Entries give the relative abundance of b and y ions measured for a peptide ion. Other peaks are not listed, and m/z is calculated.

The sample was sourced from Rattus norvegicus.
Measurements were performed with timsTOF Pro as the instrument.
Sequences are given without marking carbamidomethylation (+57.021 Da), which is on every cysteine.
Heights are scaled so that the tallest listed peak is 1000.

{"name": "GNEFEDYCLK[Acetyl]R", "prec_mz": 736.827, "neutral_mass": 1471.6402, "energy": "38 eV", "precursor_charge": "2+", "peak_list": [[301.1143,291,"b3"],[345.2245,227,"y2"],[448.1827,295,"b4"],[458.3085,410,"y3"],[577.2253,347,"b5"],[618.3392,1000,"y4"],[781.4025,578,"y5"],[896.4294,383,"y6"],[1025.4720,920,"y7"],[1172.5405,590,"y8"],[1301.5830,227,"y9"]]}

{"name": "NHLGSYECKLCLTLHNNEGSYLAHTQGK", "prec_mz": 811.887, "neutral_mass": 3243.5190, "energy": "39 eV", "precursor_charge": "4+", "peak_list": [[252.1091,678,"b2"],[365.1932,669,"b3"],[509.2467,475,"b5"],[570.2994,763,"y5"],[641.3365,1000,"y6"],[754.4206,687,"y7"],[961.3832,466,"b8"],[1021.9893,508,"y18++"],[1061.5375,424,"y10"],[1092.5017,695,"b18++"],[1190.5801,280,"y11"]]}

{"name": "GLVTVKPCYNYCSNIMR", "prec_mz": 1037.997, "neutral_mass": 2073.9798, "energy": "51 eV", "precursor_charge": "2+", "peak_list": [[371.2289,735,"b4"],[598.3923,1000,"b6"],[943.4124,458,"y7"],[1057.4553,374,"y8"],[1220.5187,506,"y9"],[1380.5493,832,"y10"],[1477.6021,108,"y11"]]}

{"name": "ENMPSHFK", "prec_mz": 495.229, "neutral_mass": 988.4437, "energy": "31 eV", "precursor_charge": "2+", "peak_list": [[244.0928,887,"b2"],[431.2401,500,"y3"],[518.2722,413,"y4"],[615.3250,1000,"y5"],[746.3654,527,"y6"],[843.3454,133,"b7"],[860.4083,193,"y7"]]}

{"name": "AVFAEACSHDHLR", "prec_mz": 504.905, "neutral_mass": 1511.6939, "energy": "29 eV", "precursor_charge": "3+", "peak_list": [[318.1812,176,"b3"],[339.1775,1000,"y5++"],[425.2619,392,"y3"],[462.7089,541,"y7++"],[498.2274,676,"y8++"],[540.2889,318,"y4"],[562.7487,284,"y9++"],[598.2673,750,"y10++"],[671.8015,574,"y11++"],[677.3478,263,"y5"],[721.3357,270,"y12++"],[764.3798,182,"y6"],[924.4105,324,"y7"],[995.4476,487,"y8"],[1124.4901,236,"y9"],[1195.5272,372,"y10"]]}

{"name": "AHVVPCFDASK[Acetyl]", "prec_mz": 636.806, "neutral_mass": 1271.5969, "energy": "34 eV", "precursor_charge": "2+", "peak_list": [[209.1033,427,"b2"],[276.1554,765,"y2"],[308.1717,808,"b3"],[347.1925,440,"y3"],[407.2401,1000,"b4"],[462.2195,329,"y4"],[504.2929,150,"b5"],[609.2878,278,"y5"],[664.3235,568,"b6"],[769.3185,291,"y6"],[811.3920,282,"b7"],[866.3713,795,"y7"],[926.4189,474,"b8"],[965.4397,162,"y8"],[997.4560,624,"b9"],[1064.5081,115,"y9"],[1084.4880,389,"b10"]]}